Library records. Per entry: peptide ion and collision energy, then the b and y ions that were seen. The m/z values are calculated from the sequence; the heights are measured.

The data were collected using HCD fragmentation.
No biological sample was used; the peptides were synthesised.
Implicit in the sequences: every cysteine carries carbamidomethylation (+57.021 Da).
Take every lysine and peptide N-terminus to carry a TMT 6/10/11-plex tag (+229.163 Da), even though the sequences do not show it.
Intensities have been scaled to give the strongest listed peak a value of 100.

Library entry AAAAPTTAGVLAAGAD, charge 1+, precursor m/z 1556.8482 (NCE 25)
pico m/z 1040.594, int. 100.0 b10
pico m/z 1224.715, int. 93.0 b12
pico m/z 1295.752, int. 92.0 b13
pico m/z 1153.678, int. 88.0 b11
pico m/z 514.319, int. 86.0 b4
pico m/z 1043.537, int. 50.0 y12
pico m/z 1423.811, int. 45.0 b15
pico m/z 884.504, int. 40.0 b8
pico m/z 1352.774, int. 30.0 b14
pico m/z 813.467, int. 28.0 b7
pico m/z 941.525, int. 28.0 b9
pico m/z 443.282, int. 19.0 b3
pico m/z 712.419, int. 19.0 b6
pico m/z 1114.574, int. 15.0 y13
pico m/z 301.207, int. 10.0 b1
pico m/z 372.244, int. 10.0 b2

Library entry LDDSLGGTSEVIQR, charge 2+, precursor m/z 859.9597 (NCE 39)
pico m/z 573.308, int. 100.0 b3
pico m/z 1146.611, int. 75.0 y11
pico m/z 175.119, int. 68.2 y1
pico m/z 458.281, int. 56.8 b2
pico m/z 343.254, int. 34.1 b1
pico m/z 515.330, int. 34.1 y4
pico m/z 660.340, int. 34.1 b4
pico m/z 1204.589, int. 34.1 b10
pico m/z 1261.638, int. 31.8 y12
pico m/z 946.495, int. 27.3 y9
pico m/z 773.424, int. 25.0 b5
pico m/z 1376.665, int. 22.7 y13
pico m/z 887.467, int. 18.2 b7
pico m/z 830.446, int. 15.9 b6
pico m/z 1303.658, int. 15.9 b11
pico m/z 988.515, int. 13.6 b8
pico m/z 1059.579, int. 13.6 y10
pico m/z 303.178, int. 9.1 y2
pico m/z 416.262, int. 9.1 y3
pico m/z 731.405, int. 9.1 y6
pico m/z 889.474, int. 6.8 y8
pico m/z 1075.547, int. 6.8 b9
pico m/z 1416.742, int. 4.5 b12

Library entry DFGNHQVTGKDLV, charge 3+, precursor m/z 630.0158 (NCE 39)
pico m/z 663.330, int. 100.0 b4
pico m/z 400.698, int. 49.0 b5(2+)
pico m/z 464.727, int. 43.0 b6(2+)
pico m/z 861.524, int. 36.0 y6
pico m/z 345.197, int. 22.0 b1
pico m/z 800.389, int. 19.0 b5
pico m/z 960.593, int. 19.0 y7
pico m/z 760.477, int. 17.0 y5
pico m/z 549.287, int. 16.0 b3
pico m/z 492.266, int. 10.0 b2
pico m/z 703.455, int. 4.0 y4
pico m/z 514.262, int. 3.0 b7(2+)
pico m/z 1088.651, int. 3.0 y8
pico m/z 346.197, int. 2.0 y3
pico m/z 928.447, int. 2.0 b6
pico m/z 231.170, int. 1.0 y2
pico m/z 613.359, int. 1.0 y9(2+)

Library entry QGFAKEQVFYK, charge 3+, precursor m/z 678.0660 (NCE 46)
pico m/z 376.276, int. 100.0 y1
pico m/z 358.229, int. 94.0 b1
pico m/z 562.319, int. 85.0 b3
pico m/z 686.407, int. 79.0 y3
pico m/z 539.339, int. 76.0 y2
pico m/z 415.250, int. 70.0 b2
pico m/z 633.356, int. 59.0 b4
pico m/z 624.361, int. 52.0 b7(2+)
pico m/z 560.332, int. 39.0 b6(2+)
pico m/z 120.081, int. 34.0 F immonium
pico m/z 785.476, int. 27.0 y4
pico m/z 495.810, int. 16.0 b5(2+)
pico m/z 1042.577, int. 13.0 y6
pico m/z 913.534, int. 12.0 y5
pico m/z 673.895, int. 11.0 b8(2+)
pico m/z 1119.656, int. 7.0 b6
pico m/z 1247.715, int. 6.0 b7
pico m/z 747.429, int. 4.0 b9(2+)
pico m/z 837.985, int. 3.0 y10(2+)
pico m/z 700.421, int. 1.0 y7(2+)
pico m/z 735.940, int. 1.0 y8(2+)

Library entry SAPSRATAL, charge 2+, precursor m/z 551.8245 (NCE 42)
pico m/z 388.239, int. 100.0 b2
pico m/z 715.410, int. 40.0 y7
pico m/z 364.716, int. 39.0 b5(2+)
pico m/z 317.202, int. 38.0 b1
pico m/z 572.324, int. 30.0 b4
pico m/z 786.447, int. 24.0 y8
pico m/z 203.139, int. 21.0 y2
pico m/z 132.102, int. 19.0 y1
pico m/z 486.277, int. 18.0 b8(2+)
pico m/z 450.759, int. 13.0 b7(2+)
pico m/z 531.325, int. 6.0 y5
pico m/z 400.235, int. 5.0 b6(2+)

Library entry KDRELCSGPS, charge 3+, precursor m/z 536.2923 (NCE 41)
pico m/z 203.103, int. 100.0 y2
pico m/z 702.887, int. 46.0 b8(2+)
pico m/z 674.376, int. 33.0 b7(2+)
pico m/z 351.731, int. 25.0 b2(2+)
pico m/z 550.845, int. 15.0 b5(2+)
pico m/z 260.124, int. 12.0 y3
pico m/z 494.303, int. 12.0 b4(2+)
pico m/z 630.860, int. 11.0 b6(2+)
pico m/z 429.782, int. 8.0 b3(2+)
pico m/z 106.050, int. 5.0 y1
pico m/z 905.415, int. 5.0 y8
pico m/z 294.218, int. 3.0 b1(2+)